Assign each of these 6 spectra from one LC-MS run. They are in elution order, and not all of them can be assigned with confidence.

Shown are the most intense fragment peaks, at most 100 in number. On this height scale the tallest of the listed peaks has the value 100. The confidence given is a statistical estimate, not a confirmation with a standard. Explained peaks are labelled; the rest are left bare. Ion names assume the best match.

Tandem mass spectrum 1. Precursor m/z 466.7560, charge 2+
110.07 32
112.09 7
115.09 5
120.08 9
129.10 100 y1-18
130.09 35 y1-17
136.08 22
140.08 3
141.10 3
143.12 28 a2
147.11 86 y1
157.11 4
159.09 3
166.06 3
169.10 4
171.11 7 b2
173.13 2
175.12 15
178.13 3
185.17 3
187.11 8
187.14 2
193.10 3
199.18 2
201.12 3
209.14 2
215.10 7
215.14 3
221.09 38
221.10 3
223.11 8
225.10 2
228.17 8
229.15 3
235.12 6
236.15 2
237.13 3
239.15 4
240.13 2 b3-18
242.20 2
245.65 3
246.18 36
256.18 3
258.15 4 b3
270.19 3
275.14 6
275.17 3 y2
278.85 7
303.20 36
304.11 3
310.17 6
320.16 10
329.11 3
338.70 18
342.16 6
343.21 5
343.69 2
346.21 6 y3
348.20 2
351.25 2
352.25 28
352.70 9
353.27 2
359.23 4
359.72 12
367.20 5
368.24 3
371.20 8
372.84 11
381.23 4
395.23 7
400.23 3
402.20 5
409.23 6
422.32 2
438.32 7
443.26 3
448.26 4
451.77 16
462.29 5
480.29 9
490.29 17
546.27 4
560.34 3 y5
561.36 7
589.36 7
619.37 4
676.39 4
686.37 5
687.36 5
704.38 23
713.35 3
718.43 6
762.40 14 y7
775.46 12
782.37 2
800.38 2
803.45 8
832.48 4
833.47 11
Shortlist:
* AVSDTIAQK (80%)

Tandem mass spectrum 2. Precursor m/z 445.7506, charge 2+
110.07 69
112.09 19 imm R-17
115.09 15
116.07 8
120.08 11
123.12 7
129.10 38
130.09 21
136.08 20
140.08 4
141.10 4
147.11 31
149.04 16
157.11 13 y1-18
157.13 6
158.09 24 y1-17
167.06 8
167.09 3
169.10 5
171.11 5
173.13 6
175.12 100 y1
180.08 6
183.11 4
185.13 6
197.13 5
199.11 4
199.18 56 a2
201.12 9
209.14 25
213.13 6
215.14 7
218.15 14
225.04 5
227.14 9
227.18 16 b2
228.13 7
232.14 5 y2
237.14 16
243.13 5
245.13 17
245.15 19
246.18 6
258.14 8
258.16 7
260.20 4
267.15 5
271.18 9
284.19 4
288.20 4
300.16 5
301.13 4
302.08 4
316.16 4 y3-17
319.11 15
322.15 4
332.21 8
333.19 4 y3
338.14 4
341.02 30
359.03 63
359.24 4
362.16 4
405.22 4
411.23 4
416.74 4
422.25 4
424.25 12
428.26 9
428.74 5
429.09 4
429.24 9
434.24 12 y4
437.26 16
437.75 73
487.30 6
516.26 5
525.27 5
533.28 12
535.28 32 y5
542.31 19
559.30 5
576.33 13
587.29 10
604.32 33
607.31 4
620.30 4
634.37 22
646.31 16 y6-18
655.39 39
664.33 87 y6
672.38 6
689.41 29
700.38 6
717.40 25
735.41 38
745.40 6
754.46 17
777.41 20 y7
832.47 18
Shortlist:
* LLETTTGR (98%)
Explained intensity: 27% | Backbone bonds with an ion: 7 of 7 | Taxon: Dehalobacter restrictus
Likely interfering peptide: RTFQALR (2+), giving b2 258.16 | y2 288.20 | y3 359.24 | b3 405.22 | y4 487.30 | b4 533.28 | b5 604.32 | y5 634.37 | b6 717.40 | y6 735.41

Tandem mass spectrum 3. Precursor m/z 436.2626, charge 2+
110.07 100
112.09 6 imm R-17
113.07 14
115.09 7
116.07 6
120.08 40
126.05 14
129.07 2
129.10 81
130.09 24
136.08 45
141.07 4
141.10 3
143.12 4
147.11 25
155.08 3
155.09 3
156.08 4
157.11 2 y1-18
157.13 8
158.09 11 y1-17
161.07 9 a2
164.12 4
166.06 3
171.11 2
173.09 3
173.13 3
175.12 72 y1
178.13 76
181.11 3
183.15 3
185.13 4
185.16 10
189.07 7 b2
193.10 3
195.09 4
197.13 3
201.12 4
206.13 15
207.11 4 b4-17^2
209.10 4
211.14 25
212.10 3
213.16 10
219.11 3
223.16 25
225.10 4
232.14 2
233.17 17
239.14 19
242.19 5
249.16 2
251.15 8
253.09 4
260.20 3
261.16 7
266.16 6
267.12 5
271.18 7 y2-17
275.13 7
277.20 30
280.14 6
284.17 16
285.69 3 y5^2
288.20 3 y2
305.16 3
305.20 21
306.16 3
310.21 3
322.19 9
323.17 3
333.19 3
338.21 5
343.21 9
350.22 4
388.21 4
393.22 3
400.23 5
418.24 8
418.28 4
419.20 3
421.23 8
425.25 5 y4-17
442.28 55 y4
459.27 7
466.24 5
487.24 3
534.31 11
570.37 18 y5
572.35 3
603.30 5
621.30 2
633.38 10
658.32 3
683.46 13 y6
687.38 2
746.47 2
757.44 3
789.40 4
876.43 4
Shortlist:
* GMIKPGLR (75%)
Likely interfering peptide: YGNPSSVHSFGR (3+), giving y2 232.14 | y4 466.24 | y5 603.30 | y7 789.40 | y8 876.43

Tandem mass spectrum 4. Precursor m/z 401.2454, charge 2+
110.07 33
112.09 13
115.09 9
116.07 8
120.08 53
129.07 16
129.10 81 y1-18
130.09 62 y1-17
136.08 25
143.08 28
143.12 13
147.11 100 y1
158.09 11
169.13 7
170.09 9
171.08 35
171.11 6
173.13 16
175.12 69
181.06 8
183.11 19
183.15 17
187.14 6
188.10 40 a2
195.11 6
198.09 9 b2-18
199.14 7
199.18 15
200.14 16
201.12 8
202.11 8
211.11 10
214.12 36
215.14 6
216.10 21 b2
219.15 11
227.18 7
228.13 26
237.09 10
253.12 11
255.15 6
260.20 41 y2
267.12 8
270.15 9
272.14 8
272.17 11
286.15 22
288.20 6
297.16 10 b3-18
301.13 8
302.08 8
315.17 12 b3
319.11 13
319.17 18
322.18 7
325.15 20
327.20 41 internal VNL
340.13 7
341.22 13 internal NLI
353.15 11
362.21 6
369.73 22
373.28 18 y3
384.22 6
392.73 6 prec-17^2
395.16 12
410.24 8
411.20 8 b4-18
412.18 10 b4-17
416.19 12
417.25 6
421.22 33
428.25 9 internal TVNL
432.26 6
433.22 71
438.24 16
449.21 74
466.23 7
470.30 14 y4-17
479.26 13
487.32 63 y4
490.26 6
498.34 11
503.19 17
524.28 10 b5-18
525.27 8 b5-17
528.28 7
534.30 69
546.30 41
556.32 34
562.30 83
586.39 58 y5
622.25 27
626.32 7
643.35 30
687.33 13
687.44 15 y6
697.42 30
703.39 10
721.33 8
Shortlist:
* NTVNLIK (95%)
Explained intensity: 31% | Backbone bonds with an ion: 6 of 6 | Taxon: Dehalobacter restrictus
Likely interfering peptide: REYIPLSGRN (3+), giving b2 286.15 | y4 433.22 | b3 449.21 | y5 546.30 | b4 562.30 | y6 643.35

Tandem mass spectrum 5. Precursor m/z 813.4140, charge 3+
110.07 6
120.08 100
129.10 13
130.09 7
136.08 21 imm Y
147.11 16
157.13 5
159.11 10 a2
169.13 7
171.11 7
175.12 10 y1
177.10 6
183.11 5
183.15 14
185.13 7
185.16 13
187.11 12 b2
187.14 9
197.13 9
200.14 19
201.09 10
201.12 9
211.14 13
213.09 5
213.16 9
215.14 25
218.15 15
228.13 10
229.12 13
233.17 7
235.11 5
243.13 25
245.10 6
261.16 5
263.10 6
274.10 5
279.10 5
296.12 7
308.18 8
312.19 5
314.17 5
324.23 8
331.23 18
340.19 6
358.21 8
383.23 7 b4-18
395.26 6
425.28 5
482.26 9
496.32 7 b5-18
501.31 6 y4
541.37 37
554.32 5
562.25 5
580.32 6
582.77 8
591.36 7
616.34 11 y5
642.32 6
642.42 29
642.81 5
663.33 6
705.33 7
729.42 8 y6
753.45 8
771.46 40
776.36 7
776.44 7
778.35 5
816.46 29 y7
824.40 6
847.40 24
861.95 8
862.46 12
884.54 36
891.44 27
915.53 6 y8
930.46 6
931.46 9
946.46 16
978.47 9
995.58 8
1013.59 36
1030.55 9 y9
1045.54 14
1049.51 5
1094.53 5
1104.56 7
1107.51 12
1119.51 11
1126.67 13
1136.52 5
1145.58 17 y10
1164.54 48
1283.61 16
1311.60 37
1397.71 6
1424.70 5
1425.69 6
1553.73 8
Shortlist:
* SVLTLASYDETIDDVSLDNVLR (90%)
Explained intensity: 12% | Backbone bonds with an ion: 9 of 21 | Taxon: Dehalobacter restrictus

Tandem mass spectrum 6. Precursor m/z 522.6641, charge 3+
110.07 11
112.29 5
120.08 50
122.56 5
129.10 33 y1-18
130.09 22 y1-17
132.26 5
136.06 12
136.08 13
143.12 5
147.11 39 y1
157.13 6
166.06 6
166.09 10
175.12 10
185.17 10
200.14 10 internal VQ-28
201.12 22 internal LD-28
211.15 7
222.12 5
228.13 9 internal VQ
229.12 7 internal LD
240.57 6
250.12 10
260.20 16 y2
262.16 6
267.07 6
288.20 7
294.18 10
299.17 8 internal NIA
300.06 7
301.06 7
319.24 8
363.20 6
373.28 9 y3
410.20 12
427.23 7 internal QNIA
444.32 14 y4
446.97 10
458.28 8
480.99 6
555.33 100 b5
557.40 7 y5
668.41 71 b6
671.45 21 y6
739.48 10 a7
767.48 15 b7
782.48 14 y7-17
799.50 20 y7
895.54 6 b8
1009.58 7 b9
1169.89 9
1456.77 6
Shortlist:
* RGILDLVQNIALLK (99%)
Explained intensity: 62% | Backbone bonds with an ion: 9 of 13 | Taxon: Dehalobacter restrictus

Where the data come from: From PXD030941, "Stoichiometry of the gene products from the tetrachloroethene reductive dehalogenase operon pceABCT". The sample comes from Dehalobacter restrictus. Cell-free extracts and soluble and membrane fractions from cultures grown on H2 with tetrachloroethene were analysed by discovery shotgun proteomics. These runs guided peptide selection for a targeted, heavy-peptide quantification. The digestion used trypsin. Instrument used: Orbitrap Exploris 480. Fragmentation used: HCD.